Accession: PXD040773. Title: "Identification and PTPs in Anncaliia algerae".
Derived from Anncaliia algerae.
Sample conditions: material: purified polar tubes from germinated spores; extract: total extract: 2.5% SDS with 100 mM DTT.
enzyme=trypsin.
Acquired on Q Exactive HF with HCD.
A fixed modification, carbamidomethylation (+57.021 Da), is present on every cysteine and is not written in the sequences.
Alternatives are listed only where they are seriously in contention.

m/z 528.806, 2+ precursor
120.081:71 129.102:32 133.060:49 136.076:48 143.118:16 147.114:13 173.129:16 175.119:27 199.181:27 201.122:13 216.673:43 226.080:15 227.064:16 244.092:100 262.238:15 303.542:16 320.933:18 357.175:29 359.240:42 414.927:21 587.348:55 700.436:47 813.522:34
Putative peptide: DQLIIDIAR - very strong
Modified residues: none | Formula: C46H81N13O15 | Calculated monoisotopic mass: 1055.5975 Da | Share of listed intensity explained: 48% | Bond coverage: 5 of 8 | Protein's organism: Anncaliia algerae | Precursor neutral mass: 1055.597 Da | Order not fixed by the main ion series: D1-Q2, I5-D6, I7-A8
Fragment ions:
mz,ion
175.12,y1
359.24,y3
587.35,y5
700.44,y6
813.52,y7
244.09,b2
357.18,b3
226.08,b2-18
227.06,b2-17